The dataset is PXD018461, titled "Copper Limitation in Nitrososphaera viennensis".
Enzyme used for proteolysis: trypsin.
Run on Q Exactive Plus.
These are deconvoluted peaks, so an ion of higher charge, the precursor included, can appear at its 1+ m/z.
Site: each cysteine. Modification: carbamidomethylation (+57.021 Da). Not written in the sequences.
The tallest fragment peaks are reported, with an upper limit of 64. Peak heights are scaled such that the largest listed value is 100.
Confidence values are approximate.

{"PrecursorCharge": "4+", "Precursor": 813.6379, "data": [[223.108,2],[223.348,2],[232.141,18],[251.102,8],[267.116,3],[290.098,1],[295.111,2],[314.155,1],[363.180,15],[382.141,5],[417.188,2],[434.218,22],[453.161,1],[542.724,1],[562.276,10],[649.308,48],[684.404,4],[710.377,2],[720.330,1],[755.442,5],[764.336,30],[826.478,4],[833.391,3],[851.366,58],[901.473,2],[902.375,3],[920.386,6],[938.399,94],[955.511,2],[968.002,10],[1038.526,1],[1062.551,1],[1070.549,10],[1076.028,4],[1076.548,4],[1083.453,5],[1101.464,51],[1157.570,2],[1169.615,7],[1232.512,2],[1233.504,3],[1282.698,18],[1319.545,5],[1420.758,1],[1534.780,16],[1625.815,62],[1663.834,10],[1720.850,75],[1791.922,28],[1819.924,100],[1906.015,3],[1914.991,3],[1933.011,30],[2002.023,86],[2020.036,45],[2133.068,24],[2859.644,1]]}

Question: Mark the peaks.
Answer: 232.14 -> y2, 363.18 -> y3, 434.22 -> y4, 562.28 -> y5, 649.31 -> y6, 764.34 -> y7, 851.37 -> y8, 938.40 -> y9, 1101.46 -> y10, 1232.51 -> y11, 1319.55 -> y12, 684.40 -> b6, 755.44 -> b7, 826.48 -> b8, 1070.55 -> b10, 1169.62 -> b11, 1282.70 -> b12, 710.38 -> b13^2, 1534.78 -> b14, 1663.83 -> b15, 1720.85 -> b16, 1819.92 -> b17, 1933.01 -> b18, 2020.04 -> b19, 1157.57 -> b21^2, 417.19 -> y4-NH3, 920.39 -> y9-H2O, 1083.45 -> y10-H2O, 542.72 -> y10-NH3^2, 1914.99 -> b18-H2O, 2002.02 -> b19-H2O, 2133.07 -> b20-H2O, 1791.92 -> a17, 223.11 -> int YS-CO, 251.10 -> int YS, 267.12 -> int MY-CO, 290.10 -> int SSD, 295.11 -> int MY, 382.14 -> int SMY, 453.16 -> int YSSD

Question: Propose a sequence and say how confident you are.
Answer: IRAETIAAEDVLHDEGVLSMYSSDSQAMGR
Assignment confidence: 99%

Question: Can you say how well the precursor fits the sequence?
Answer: Referenced to the computed m/z of 813.6381, the error is -0.3 ppm.

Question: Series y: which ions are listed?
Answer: y2, y3, y4, y5, y6, y7, y8, y9, y10, y11 and y12.

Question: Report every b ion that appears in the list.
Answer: b6, b7, b8, b10, b11, b12, b13, b14, b15, b16, b17, b18, b19 and b21.

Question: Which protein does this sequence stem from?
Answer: Urease subunit alpha (ureC1, A0A060HK93), residues 345 to 374.